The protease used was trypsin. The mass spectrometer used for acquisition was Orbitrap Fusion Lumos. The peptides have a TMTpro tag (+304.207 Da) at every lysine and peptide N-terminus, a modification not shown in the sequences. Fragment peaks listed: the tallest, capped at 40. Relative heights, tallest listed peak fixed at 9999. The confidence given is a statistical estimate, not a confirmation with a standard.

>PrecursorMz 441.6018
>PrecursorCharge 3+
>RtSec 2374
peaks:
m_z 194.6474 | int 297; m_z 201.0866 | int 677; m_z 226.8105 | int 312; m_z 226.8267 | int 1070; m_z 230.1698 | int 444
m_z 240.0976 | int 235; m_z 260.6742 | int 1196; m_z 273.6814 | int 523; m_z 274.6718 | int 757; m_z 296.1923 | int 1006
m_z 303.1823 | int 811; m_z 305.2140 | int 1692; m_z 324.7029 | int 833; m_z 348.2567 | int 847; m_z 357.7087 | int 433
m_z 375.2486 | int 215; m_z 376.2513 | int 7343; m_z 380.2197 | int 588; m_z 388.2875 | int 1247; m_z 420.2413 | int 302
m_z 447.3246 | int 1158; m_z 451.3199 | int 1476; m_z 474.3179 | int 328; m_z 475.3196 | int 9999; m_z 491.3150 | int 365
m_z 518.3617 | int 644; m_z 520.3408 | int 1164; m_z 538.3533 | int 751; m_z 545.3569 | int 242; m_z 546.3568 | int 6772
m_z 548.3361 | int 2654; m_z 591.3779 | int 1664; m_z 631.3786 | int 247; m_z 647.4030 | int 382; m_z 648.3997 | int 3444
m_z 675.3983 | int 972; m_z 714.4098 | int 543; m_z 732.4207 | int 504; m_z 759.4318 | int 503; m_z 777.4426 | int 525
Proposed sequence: AVAEGAS[Dehydrated]K
Est. probability: 85%
Competing matches: none close
Chemical formula: C46[13C]14H101N11[15N]4O17
Error: -1.2 ppm
Intensity explained: 80%
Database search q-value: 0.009
Peaks accounted for:
451.32 y1
520.34 y2
260.67 y2++
591.38 y3
296.19 y3++
648.40 y4
324.70 y4++
777.44 y5
376.25 b1
475.32 b2
546.36 b3
675.40 b4
732.42 b5
631.38 y4-NH3
759.43 y5-H2O
380.22 y5-H2O++
714.41 b5-H2O
348.26 a1
447.32 a2
518.36 a3
647.40 a4
201.09 internal AE
305.21 whole tag